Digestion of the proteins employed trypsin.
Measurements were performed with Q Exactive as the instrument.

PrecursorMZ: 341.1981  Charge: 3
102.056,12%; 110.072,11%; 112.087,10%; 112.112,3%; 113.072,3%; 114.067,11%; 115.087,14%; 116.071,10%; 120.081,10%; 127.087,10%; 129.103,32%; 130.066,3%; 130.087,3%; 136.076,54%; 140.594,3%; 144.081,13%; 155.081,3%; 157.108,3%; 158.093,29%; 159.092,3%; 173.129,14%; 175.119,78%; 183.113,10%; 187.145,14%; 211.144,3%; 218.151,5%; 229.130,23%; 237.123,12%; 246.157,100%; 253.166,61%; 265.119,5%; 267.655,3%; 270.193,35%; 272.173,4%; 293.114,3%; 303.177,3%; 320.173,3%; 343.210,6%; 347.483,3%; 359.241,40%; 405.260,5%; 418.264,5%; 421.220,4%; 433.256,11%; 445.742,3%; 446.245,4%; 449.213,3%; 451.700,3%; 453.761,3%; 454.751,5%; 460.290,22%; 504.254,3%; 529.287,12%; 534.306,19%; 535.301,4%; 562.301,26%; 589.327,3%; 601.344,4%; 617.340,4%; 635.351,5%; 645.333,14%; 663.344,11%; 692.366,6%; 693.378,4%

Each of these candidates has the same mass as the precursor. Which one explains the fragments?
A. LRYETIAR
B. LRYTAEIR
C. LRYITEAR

Choice A (LRYETIAR).

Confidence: 99%
Labelled peaks: 175.119 -> y1, 246.157 -> y2, 359.241 -> y3, 460.290 -> y4, 589.327 -> y5, 454.751 -> y7^2, 270.193 -> b2, 433.256 -> b3, 562.301 -> b4, 663.344 -> b5, 157.108 -> y1-H2O, 158.093 -> y1-NH3, 229.130 -> y2-NH3, 445.742 -> y7-H2O^2, 446.245 -> y7-NH3^2, 253.166 -> b2-NH3, 127.087 -> b2-NH3^2, 645.333 -> b5-H2O, 405.260 -> a3, 534.306 -> a4, 635.351 -> a5, 265.119 -> internal YE-CO, 293.114 -> internal YE, 320.173 -> internal RY, 449.213 -> internal RYE, 102.056 -> Imm-E, 112.087 -> Imm-R-NH3, 136.076 -> Imm-Y